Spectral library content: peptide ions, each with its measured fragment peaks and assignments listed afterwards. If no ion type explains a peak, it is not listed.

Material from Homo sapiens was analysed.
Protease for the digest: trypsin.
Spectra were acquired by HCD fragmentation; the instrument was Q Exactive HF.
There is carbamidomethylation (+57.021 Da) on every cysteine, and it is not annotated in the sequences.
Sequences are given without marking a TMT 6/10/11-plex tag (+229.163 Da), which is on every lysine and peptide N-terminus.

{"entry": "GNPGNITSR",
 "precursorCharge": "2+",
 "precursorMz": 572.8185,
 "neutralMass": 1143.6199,
 "peaks": {"112.087": [11, "imm(R-NH3)"], "158.092": [26, "y1-NH3+"], "175.119": [50, "y1+"], "189.087": [5, "internal TS"], "200.139": [4, "internal NI-CO"], "228.134": [4, "internal NI"], "230.170": [62, "tag ion"], "245.124": [13, "y2-NH3+"], "259.197": [9, "a1+"], "262.151": [11, "y2+"], "269.124": [36, "internal NPG"], "287.191": [25, "b1+"], "346.172": [10, "y3-NH3+"], "363.198": [7, "y3+"], "373.240": [30, "a2+"], "382.209": [11, "internal PGNI"], "383.167": [4, "internal NPGN"], "401.235": [73, "b2+"], "476.283": [7, "y4+"], "483.256": [4, "internal PGNIT"], "555.309": [26, "b4+"], "563.812": [5, "parent-H2O++"], "590.325": [4, "y5+"], "641.357": [17, "a5+"], "647.347": [7, "y6+"], "669.352": [100, "b5+"], "727.372": [14, "y7-NH3+"], "744.400": [44, "y7+"], "754.441": [13, "a6+"], "782.436": [20, "b6+"], "841.420": [7, "y8-NH3+"], "858.442": [8, "y8+"]}}
Estimated probability: 99%